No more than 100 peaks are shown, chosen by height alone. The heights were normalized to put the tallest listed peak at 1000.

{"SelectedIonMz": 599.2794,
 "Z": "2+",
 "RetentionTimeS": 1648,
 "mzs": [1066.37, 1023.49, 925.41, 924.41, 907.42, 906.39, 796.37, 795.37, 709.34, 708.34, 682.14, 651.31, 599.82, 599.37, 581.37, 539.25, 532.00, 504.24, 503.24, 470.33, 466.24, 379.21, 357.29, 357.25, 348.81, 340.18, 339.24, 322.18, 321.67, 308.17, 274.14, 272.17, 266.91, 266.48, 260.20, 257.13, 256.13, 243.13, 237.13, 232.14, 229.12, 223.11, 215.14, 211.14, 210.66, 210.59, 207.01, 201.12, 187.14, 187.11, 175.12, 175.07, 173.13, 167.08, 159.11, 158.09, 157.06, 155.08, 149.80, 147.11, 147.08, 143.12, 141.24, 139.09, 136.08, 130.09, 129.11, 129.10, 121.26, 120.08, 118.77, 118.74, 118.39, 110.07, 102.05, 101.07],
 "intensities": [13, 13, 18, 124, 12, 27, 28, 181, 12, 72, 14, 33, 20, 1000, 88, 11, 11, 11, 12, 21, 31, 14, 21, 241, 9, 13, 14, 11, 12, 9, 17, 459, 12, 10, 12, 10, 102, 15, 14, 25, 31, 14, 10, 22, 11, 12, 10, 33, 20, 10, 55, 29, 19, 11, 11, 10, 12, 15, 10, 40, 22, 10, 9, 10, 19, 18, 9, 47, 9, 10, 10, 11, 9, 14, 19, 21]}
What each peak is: [(175.12, "y1"), (232.14, "y2"), (379.21, "y3"), (466.24, "y4"), (651.31, "y6"), (708.34, "y7"), (795.37, "y8"), (924.41, "y9"), (1023.49, "y10"), (175.07, "b2"), (274.14, "b3"), (158.09, "y1-NH3"), (906.39, "y9-H2O"), (503.24, "y10-H2O 2+"), (157.06, "b2-H2O"), (256.13, "b3-H2O"), (147.08, "a2"), (101.07, "immonium Q"), (102.05, "immonium E"), (120.08, "immonium F"), (257.13, "b3-H2O iso1"), (796.37, "y8 iso1"), (925.41, "y9 iso1")]
Plausible peptides:
#1 SSVESGGQSFGR, 0.99
Mods: none
Chemical formula: C48H76N16O20
Bonds covered: 9 of 11
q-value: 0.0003
Neutral mass: 1196.544 Da
Order not shown by the fragments: G7-Q8

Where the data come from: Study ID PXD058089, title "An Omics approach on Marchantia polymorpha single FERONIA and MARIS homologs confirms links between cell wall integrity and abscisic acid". Sample from Marchantia polymorpha. Recorded for this sample: run type: fraction series; material: thallus with rhizoids; pooled conditions: Tak-1, Tak-2, Mpfer-1, Mpmri-1; extract: strong cation exchange fractionation; fraction: SCX fraction 5. Digested with trypsin. The peptide ions were fragmented by HCD; the mass spectrometer was Q Exactive Plus.